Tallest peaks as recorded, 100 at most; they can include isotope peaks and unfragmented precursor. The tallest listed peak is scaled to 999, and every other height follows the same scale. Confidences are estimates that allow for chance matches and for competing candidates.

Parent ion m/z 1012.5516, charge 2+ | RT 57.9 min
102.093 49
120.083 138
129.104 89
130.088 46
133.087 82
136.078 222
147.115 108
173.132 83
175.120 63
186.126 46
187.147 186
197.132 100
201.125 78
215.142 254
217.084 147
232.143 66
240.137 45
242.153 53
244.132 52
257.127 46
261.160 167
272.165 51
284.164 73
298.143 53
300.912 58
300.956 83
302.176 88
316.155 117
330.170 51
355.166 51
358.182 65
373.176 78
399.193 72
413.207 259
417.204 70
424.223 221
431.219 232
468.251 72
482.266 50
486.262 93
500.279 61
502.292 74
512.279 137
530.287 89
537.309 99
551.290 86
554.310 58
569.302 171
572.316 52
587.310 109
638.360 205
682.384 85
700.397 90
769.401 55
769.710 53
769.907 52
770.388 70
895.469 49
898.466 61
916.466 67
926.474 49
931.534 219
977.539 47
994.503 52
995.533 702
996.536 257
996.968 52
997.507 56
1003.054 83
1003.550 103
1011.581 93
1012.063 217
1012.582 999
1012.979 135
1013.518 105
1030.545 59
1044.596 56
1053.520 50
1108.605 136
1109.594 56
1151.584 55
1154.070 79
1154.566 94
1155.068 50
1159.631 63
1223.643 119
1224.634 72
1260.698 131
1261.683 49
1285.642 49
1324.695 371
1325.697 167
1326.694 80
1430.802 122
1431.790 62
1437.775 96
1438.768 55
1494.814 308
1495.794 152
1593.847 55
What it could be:
  TLSEVGITDIPM[Oxidation]ITIYNK: confident
Modified residues: oxidation on M12
Molecular formula: C90H150N20O30S
Calculated mass: 2023.0547 Da
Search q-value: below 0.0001
Observed mass: 2023.089 Da
Fragment annotation: {"995.533": "y8+", "1324.695": "y11+", "1494.814": "y13+", "413.207": "b4-H2O+", "996.536": "y8+ isotope", "215.142": "b2+", "431.219": "b4+", "136.078": "Y immonium", "424.223": "y3+", "931.534": "y8-CH4SO+", "638.360": "y5+", "187.147": "a2+", "569.302": "b6-H2O+", "261.160": "y2+", "1325.697": "y11+ isotope", "217.084": "int SE", "512.279": "b5-H2O+", "1108.605": "y9+", "1260.698": "y11-CH4SO+", "1430.802": "y13-CH4SO+", "1223.643": "y10+", "316.155": "int SEV", "587.310": "b6+", "147.115": "y1+", "197.132": "b2-H2O+", "537.309": "y4+", "1437.775": "y12+", "700.397": "b7+", "129.104": "y1-H2O+", "530.287": "b5+", "302.176": "b3+", "682.384": "b7-H2O+", "173.132": "int LS-CO", "1326.694": "y11+ 2nd isotope", "373.176": "int SEVG", "201.125": "int LS", "502.292": "a5+", "284.164": "b3-H2O+", "916.466": "b9+", "358.182": "int IPM[Oxidation]", "898.466": "y7+", "1438.768": "y12+ isotope", "1593.847": "y14+", "298.143": "int SEV-H2O", "572.316": "int PM[Oxidation]ITI", "244.132": "y2-NH3+", "330.170": "int LSE", "272.165": "int GIT", "977.539": "y8-H2O+", "130.088": "y1-NH3+"}

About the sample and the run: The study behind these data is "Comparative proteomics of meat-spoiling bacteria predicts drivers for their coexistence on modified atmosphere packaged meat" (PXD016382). Sample details: material: bacterial cells; medium: meat simulation medium; time: exponential growth phase. Peptides were produced with trypsin as the protease. Acquisition: HCD on Q Exactive HF-X.